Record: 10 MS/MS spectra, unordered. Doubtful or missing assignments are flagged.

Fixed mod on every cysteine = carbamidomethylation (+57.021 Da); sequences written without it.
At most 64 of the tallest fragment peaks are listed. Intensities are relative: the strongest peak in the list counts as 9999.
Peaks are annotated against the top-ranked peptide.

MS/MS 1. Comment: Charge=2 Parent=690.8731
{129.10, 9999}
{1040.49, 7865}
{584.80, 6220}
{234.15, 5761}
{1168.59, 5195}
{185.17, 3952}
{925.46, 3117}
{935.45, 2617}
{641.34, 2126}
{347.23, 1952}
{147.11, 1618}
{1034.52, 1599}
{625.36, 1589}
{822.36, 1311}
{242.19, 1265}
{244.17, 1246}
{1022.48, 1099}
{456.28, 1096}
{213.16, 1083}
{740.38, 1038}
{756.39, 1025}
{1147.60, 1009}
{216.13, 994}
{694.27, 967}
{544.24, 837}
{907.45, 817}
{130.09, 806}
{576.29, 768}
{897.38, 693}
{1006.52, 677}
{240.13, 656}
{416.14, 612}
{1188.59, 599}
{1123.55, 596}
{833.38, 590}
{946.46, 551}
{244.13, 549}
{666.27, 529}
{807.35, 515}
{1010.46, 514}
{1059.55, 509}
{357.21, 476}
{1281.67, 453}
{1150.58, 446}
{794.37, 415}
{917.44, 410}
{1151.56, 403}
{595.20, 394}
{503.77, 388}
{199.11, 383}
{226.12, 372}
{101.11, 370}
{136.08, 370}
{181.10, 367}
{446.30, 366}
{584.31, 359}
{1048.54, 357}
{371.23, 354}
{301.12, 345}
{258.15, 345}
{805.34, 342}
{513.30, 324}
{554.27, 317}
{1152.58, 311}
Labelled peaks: none made
Hits: no reliable match

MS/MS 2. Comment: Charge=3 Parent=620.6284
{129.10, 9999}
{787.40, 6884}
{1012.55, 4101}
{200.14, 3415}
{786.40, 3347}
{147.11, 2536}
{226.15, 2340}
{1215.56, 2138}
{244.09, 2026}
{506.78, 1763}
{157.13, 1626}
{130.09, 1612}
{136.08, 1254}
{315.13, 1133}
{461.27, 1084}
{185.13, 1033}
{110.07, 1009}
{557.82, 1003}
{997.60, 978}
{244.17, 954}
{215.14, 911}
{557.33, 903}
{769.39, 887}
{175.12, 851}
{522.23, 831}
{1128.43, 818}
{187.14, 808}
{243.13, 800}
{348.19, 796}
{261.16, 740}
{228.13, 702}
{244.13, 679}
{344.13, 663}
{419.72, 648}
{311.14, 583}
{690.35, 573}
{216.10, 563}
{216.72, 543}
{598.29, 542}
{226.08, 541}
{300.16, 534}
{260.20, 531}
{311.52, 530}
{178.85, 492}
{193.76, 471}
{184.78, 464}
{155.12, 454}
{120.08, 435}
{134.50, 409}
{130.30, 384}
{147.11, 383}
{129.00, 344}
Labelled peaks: none made
Hits: no confident match

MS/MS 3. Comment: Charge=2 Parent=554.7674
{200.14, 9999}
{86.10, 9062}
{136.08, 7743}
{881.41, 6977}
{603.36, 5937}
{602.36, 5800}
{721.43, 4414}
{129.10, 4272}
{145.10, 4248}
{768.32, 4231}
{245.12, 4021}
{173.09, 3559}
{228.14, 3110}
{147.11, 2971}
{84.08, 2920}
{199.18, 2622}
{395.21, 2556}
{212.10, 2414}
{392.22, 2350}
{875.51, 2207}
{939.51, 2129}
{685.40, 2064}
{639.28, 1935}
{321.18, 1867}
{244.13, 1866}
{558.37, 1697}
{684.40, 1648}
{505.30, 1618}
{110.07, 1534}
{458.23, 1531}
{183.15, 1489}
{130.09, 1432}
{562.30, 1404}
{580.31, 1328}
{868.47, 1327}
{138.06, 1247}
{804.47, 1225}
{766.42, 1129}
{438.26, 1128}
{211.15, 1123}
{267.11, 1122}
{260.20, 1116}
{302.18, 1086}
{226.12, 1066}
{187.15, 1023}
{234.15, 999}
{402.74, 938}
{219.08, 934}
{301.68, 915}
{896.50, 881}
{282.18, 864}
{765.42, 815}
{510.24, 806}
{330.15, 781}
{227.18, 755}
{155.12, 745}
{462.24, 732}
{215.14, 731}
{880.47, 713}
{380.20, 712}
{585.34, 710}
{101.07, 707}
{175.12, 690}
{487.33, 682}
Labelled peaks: 147.11 = y1, 260.20 = y2, 639.28 = y5, 881.41 = y7, 228.14 = b2, 129.10 = y1-H2O, 130.09 = y1-NH3, 392.22 = y7-H3PO4 2+, 200.14 = a2, 84.08 = imm. K-NH3, 86.10 = imm. L/I
Hits:
1. NLEIDPS[Phospho]LK: 98%
Precursor mass error: -1.0 ppm | Share of listed intensity explained: 32%

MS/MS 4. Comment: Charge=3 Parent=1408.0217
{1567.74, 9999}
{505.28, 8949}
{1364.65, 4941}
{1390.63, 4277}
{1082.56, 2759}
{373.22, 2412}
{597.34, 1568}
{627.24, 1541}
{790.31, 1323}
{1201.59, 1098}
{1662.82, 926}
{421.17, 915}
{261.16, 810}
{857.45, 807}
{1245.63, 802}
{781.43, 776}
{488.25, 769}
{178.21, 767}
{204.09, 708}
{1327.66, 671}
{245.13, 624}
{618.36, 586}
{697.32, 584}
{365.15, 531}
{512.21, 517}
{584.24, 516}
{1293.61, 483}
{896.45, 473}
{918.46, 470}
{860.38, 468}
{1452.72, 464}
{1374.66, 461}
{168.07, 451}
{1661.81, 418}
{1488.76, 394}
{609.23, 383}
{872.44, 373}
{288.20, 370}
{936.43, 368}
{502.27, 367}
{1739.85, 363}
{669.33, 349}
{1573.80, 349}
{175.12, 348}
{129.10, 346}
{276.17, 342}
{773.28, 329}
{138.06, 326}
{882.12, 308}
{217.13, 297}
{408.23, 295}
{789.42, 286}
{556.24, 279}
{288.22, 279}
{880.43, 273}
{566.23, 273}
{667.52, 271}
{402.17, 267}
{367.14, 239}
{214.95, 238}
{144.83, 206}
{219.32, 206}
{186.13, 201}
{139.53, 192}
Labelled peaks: none made
Hits: unidentified

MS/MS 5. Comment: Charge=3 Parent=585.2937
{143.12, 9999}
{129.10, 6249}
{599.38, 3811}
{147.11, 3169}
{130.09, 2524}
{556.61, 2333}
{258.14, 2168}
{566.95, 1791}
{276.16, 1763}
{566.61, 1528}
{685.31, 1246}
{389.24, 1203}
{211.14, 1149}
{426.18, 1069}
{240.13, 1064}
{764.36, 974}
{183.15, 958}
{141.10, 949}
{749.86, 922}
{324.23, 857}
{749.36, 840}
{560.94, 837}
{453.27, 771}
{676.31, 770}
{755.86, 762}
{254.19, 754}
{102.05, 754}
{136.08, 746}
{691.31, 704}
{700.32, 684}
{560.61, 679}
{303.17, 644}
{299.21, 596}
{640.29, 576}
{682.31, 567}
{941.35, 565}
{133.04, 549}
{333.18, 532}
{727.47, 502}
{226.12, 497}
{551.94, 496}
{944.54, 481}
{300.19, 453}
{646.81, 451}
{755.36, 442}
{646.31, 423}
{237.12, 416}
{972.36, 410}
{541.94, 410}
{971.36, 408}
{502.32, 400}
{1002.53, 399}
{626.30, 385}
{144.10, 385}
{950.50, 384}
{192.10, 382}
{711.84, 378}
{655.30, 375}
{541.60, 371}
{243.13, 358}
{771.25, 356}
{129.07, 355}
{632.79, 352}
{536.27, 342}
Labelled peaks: none made
Hits: unknown

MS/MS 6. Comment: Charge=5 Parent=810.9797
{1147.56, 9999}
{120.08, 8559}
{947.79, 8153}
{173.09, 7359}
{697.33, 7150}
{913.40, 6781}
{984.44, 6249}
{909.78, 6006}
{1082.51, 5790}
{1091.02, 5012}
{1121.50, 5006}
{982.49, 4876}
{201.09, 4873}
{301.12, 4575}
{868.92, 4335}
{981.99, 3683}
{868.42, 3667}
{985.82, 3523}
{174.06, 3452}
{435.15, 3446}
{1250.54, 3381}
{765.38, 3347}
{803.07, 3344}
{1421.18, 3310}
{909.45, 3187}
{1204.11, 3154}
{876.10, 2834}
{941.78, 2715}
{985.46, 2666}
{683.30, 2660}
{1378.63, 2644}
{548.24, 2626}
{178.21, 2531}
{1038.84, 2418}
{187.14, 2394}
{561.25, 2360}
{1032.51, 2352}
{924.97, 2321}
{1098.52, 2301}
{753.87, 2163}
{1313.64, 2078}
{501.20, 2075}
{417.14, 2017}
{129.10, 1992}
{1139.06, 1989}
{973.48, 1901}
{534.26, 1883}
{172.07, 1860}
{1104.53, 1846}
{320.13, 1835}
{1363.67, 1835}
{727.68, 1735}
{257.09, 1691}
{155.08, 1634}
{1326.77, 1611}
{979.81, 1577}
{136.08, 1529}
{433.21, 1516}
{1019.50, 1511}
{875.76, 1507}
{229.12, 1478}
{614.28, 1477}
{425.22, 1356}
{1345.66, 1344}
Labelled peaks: none made
Hits: no confident match

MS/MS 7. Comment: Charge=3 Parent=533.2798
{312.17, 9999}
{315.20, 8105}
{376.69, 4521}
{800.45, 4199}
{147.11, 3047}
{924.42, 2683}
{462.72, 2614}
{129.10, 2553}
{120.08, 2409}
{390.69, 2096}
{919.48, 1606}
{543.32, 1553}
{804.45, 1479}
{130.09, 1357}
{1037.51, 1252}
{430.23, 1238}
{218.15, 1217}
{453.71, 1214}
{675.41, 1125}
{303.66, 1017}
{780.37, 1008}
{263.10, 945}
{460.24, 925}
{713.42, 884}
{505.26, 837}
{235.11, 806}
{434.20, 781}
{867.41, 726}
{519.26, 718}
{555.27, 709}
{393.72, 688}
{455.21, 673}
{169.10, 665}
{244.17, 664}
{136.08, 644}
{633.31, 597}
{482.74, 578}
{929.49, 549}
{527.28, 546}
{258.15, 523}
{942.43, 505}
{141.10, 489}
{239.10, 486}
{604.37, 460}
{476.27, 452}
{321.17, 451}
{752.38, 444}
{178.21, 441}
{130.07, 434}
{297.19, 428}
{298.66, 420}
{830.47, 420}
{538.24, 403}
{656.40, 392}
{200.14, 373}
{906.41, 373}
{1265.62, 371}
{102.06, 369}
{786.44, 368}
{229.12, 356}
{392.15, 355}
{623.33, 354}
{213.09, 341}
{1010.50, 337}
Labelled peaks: 147.11 = y1, 780.37 = b7, 390.69 = b7 2+, 455.21 = b8 2+, 1037.51 = b9, 519.26 = b9 2+, 1265.62 = b11, 633.31 = b11 2+, 129.10 = y1-H2O, 130.09 = y1-NH3, 315.20 = y3-H2O, 430.23 = y4-H2O, 543.32 = y5-H2O, 800.45 = y7-H2O, 169.10 = b2-H3PO4, 297.19 = b3-H3PO4, 752.38 = a7, 527.28 = prec-H2O 3+, 102.06 = imm. E
Hits:
1. VS[Phospho]KLSANEKIDVSK: 55%
2. VSKLSANEKIDVS[Phospho]K: 30%
3. VSKLS[Phospho]ANEKIDVSK: 10%
Too few site-determining ions to place the modification firmly.

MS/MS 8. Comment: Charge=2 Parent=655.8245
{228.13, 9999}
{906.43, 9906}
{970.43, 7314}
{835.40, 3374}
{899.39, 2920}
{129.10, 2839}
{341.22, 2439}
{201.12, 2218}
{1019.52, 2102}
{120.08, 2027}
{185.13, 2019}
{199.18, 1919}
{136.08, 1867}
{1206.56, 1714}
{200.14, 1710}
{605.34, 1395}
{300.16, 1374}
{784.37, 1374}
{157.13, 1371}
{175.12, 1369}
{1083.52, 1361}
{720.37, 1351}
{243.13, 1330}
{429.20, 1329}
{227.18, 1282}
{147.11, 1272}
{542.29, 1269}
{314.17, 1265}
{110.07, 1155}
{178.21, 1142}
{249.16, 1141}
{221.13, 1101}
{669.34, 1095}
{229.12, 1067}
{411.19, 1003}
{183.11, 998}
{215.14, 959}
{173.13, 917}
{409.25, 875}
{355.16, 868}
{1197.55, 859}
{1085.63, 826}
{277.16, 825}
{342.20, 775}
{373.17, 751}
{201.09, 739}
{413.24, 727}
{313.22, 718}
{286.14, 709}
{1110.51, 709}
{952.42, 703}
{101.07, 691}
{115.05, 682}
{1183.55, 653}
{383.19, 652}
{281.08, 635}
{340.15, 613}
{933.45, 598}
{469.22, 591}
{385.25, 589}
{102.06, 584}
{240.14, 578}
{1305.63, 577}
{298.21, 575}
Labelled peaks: 175.12 = y1, 970.43 = y7, 1083.52 = y8, 1197.55 = y9, 228.13 = b2, 341.22 = b3, 952.42 = y7-H2O, 200.14 = a2, 313.22 = a3, 102.06 = imm. E
Hits:
1. INLKT[Phospho]N[Deamidated]EIER: 80%
2. INLKT[Phospho]NEIER via the M+1 peak: 10%
3. IN[Deamidated]LKT[Phospho]NEIER: 10%

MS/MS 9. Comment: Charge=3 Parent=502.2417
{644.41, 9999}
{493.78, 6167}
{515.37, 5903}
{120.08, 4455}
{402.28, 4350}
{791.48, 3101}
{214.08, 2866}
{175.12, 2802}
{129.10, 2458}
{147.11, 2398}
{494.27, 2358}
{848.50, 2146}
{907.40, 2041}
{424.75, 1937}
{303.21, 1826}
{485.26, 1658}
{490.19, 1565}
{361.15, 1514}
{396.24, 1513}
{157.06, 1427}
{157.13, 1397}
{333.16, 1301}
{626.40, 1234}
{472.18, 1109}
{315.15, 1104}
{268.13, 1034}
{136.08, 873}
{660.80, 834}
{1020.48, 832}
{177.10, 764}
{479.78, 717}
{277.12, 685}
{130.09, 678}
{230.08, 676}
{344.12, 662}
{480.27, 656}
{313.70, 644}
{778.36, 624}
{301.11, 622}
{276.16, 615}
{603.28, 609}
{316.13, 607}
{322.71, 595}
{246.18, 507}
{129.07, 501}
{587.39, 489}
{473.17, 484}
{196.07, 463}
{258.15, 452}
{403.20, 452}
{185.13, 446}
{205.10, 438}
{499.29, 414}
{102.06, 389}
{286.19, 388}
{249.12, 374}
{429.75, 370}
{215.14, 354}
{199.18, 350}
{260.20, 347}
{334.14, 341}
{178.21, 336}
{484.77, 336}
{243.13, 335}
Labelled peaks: none made
Hits: none found

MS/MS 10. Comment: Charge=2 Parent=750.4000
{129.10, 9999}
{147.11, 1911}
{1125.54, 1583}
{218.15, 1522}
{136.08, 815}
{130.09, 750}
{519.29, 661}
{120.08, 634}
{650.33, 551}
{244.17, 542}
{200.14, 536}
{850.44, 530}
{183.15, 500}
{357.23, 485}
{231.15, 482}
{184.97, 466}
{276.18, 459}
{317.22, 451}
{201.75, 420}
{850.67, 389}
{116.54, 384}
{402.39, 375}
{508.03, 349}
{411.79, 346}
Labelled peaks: none made
Hits: unidentified

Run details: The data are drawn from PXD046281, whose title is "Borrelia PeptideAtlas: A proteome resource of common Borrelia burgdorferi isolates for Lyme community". Species of origin: Borreliella burgdorferi.